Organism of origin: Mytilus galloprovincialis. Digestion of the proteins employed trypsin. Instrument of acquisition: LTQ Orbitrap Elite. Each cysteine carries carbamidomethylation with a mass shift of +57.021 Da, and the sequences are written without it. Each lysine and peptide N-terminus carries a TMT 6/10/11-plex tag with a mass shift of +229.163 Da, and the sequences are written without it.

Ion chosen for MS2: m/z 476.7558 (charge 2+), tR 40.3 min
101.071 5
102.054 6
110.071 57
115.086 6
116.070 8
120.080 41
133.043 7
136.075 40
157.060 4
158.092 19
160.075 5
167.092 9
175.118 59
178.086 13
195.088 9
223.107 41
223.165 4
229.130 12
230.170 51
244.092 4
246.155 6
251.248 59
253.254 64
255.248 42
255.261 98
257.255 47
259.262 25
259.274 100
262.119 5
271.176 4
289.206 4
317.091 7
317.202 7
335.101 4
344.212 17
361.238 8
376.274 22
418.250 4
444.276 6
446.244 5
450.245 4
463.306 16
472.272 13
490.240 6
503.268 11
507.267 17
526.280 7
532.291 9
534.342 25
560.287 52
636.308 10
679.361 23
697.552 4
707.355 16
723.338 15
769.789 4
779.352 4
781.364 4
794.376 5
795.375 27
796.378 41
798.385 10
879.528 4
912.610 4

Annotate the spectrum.
102.054 (immonium E), 120.080 (immonium F), 158.092 (y1-NH3), 175.118 (y1), 229.130 (y2-NH3), 230.170 (whole tag), 244.092 (int. EGG), 246.155 (y2), 262.119 (int. GGF), 289.206 (a1), 317.202 (b1), 418.250 (a2), 446.244 (b2), 450.245 (y4), 490.240 (y5-NH3), 503.268 (b3), 507.267 (y5), 532.291 (a4), 560.287 (b4), 636.308 (y6), 679.361 (a5), 707.355 (b5)

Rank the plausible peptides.
SEGGFAR
ID confidence: 98%

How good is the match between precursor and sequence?
From the calculated m/z, 476.7561, an error of -0.7 ppm follows.

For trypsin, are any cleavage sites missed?
Missed cleavages: none.

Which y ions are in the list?
y1, y2, y4, y5 and y6.